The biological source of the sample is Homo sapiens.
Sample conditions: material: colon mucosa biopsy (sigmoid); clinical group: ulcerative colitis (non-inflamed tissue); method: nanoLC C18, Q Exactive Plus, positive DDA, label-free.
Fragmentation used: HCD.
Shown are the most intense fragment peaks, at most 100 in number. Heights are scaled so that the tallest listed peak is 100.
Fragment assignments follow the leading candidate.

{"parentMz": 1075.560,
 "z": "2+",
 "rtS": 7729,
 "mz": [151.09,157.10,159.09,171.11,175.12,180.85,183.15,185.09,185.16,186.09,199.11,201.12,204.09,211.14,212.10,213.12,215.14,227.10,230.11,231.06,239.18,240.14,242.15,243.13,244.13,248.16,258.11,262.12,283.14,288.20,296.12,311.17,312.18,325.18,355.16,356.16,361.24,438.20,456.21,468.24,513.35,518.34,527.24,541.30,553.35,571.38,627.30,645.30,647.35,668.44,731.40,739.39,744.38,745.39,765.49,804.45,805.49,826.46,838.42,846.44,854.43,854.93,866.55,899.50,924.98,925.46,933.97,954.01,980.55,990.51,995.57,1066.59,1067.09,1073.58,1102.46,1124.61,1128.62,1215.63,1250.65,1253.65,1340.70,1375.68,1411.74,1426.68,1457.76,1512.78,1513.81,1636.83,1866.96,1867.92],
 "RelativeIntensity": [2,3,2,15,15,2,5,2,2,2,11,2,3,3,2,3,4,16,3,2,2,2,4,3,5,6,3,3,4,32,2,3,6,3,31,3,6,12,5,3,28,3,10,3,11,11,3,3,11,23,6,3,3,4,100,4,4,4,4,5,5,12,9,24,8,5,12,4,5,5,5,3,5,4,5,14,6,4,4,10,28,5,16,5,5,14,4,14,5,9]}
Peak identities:
ion	m/z
y2	248.16
y3	361.24
y5	571.38
y6	668.44
y7	765.49
y9	995.57
y10	1124.61
y11	1253.65
y12	1340.70
y13	1411.74
y14	1512.78
y17	1866.96
y17^2+	933.97
y18^2+	990.51
b2	171.11
b7	739.39
y17-H2O^2+	924.98
y17-NH3^2+	925.46
int. PEQ	355.16
int. PEQT	456.21
int. LPEQ	468.24
int. PPPLL	518.34
int. PEQTA	527.24
First choice: VALPEQTASEEETPPPLLTK, 0.90
Modified residues: none
Observed mass: 2149.105 Da